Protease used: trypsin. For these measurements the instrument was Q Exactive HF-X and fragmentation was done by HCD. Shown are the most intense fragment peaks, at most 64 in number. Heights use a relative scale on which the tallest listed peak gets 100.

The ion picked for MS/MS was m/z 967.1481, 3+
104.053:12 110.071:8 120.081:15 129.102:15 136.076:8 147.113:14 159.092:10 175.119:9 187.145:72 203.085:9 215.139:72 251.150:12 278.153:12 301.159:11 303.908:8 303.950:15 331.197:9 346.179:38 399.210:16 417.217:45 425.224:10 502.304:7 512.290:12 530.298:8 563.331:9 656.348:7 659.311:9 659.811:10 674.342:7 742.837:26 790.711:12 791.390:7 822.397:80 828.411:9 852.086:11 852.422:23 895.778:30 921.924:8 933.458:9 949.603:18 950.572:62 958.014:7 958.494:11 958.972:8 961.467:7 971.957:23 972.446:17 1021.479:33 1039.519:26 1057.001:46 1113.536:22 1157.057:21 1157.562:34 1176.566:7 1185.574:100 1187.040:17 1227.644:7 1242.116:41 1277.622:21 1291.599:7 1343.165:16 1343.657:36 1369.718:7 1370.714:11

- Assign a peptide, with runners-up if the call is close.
  TLMALGSLAVTKNDGNYRGDPNWFMK [0.99]

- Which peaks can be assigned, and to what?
  y1 = 147.113; y2 = 278.153; y3 = 425.224; y6 = 822.397; y12(2+) = 742.837; y16(2+) = 971.957; y17(2+) = 1021.479; y18(2+) = 1057.001; y19(2+) = 1113.536; y20(2+) = 1157.057; y21(2+) = 1185.574; y22(2+) = 1242.116; y23(2+) = 1277.622; y23(3+) = 852.086; y24(2+) = 1343.165; y25(3+) = 933.458; b2 = 215.139; b3 = 346.179; b4 = 417.217; b5 = 530.298; b7 = 674.342; b20(2+) = 1039.519; y1-18 = 129.102; y21-18(2+) = 1176.566; b4-18 = 399.210; b5-18 = 512.290; b7-18 = 656.348; a2 = 187.145; a5 = 502.304; parent-17(3+) = 961.467; MA internal = 203.085; immonium M = 104.053; immonium F = 120.081; immonium Y = 136.076; immonium W = 159.092; y23(3+) M+1 = 852.422; y20(2+) M+1 = 1157.562; y24(2+) M+1 = 1343.657